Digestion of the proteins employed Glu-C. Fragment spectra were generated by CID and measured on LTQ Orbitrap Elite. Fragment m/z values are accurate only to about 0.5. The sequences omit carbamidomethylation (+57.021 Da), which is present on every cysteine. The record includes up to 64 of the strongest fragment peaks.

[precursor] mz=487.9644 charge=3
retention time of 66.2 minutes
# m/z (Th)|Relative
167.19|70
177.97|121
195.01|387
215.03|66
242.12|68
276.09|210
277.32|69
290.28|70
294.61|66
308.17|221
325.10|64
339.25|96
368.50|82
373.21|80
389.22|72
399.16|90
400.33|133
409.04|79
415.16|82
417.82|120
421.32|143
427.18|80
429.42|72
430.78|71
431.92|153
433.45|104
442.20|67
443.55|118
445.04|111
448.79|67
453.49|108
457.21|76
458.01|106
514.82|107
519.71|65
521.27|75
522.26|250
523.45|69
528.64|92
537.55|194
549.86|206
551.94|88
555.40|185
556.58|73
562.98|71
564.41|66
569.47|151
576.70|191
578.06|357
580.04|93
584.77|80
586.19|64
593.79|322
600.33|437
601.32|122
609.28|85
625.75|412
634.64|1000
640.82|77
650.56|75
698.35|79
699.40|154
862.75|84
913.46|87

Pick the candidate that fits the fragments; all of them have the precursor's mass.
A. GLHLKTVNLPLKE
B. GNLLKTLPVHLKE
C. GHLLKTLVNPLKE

C = GHLLKTLVNPLKE. b and y ions matched in the spectrum: 13 for A, 7 for B and 17 for C.

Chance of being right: 99%
Peak annotations: 195.01 b2, 276.09 y2, 308.17 b3, 373.21 b7-H2O 2+, 389.22 y3, 421.32 b4, 431.92 b8 2+, 457.21 y8 2+, 537.55 b10 2+, 578.06 y10 2+, 593.79 b11 2+, 600.33 y5, 601.32 y5 isotope, 634.64 y11 2+, 699.40 y6, 913.46 y8